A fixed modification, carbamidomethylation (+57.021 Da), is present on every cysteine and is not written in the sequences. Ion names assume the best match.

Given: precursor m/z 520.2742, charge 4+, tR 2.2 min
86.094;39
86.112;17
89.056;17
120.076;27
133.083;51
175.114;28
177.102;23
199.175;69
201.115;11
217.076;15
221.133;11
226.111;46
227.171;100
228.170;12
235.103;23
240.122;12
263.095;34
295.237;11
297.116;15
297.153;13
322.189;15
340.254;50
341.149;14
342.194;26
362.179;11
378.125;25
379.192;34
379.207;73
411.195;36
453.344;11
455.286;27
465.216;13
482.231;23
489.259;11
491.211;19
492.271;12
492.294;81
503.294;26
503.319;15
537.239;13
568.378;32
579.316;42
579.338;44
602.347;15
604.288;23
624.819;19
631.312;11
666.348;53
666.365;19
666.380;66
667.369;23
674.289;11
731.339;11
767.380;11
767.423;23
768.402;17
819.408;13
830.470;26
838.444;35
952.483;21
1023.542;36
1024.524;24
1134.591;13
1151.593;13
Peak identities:
175.114 y1 +R
322.189 y2 +F
379.207 y3 +G
492.294 y4 +L
579.316 y5 +S
666.365 y6 +S
767.423 y7 +T
838.444 y8 +A
952.483 y9 +N
1023.542 y10 +A
1151.593 y11 +Q
624.819 y12^2+ +P
227.171 b2 +IL
340.254 b3 +L
453.344 b4 +I
568.378 b5 +D
830.470 b7 +FD
362.179 y3-17
411.195 y8-17^2+
1134.591 y11-17
199.175 a2
297.153 internal PQA
341.149 internal DPQ
378.125 internal DFD
455.286 internal LLID
482.231 internal PQANA
491.211 internal IDFD
86.094 immonium L/I
Possible identities:
  ILLIDFDPQANATSSLGFR (confidence 0.99)
Modified residues: none
Theoretical neutral mass: 2077.0844 Da
Precursor mass error: -8.0 ppm
Explained intensity: 53%
Bonds covered: 16 of 18

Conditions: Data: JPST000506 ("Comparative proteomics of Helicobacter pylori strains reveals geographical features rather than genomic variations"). The digestion used trypsin.